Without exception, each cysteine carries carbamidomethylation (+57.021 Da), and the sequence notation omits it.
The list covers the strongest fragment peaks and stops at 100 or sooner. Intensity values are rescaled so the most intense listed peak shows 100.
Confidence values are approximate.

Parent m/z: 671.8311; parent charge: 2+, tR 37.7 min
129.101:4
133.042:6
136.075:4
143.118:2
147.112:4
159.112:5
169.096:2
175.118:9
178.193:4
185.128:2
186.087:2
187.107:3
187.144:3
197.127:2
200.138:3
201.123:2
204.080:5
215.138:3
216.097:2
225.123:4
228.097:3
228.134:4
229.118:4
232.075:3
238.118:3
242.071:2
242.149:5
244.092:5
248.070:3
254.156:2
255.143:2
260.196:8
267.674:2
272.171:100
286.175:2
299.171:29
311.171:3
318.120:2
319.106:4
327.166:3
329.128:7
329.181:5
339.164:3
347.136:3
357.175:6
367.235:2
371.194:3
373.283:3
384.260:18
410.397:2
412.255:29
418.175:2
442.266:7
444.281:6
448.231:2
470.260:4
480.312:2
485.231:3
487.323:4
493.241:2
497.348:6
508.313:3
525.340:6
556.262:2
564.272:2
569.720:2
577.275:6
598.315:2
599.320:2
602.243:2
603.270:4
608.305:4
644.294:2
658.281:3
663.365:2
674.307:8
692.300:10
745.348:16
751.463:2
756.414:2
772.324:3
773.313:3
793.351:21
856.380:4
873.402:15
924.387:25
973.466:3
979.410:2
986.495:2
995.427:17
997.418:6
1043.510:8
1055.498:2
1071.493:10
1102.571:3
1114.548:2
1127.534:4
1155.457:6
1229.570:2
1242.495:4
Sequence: LN(+0.98)AGLQAASEDPR, probability 99%
Elemental formula: C55H91N17O22
Precursor error: -3.6 ppm
Matched intensity: 43%
Backbone bonds with an ion: 10 of 12
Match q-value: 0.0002
Taxon: Homo sapiens
Order not fixed by the main ion series: S9-D11
What each peak is: 175.118 = y1; 201.123 = a2; 229.118 = b2; 242.149 = int(AGL); 244.092 = int(N(+0.98)AG); 255.143 = y2-17; 272.171 = y2; 299.171 = int(GLQ); 329.181 = a4; 339.164 = b4-18; 357.175 = b4; 442.266 = a5; 470.260 = b5; 485.231 = y9-17(2+); 598.315 = b6; 603.270 = y5; 674.307 = y6; 745.348 = y7; 856.380 = y8-17; 873.402 = y8; 986.495 = y9; 1043.510 = y10; 1071.493 = b11; 1114.548 = y11; 1229.570 = y12

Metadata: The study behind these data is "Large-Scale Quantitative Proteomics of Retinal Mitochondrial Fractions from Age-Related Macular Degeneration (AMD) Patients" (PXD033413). Source species: Homo sapiens. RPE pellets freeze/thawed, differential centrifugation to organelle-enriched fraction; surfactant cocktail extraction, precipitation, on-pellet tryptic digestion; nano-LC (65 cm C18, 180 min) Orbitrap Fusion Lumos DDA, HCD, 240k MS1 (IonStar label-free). The sample: material: retinal pigment epithelium, organelle-enriched fraction; clinical group: early AMD (Minnesota Grading System stage 2). Proteins were proteolysed with trypsin. The measurements were made on Orbitrap Fusion Lumos.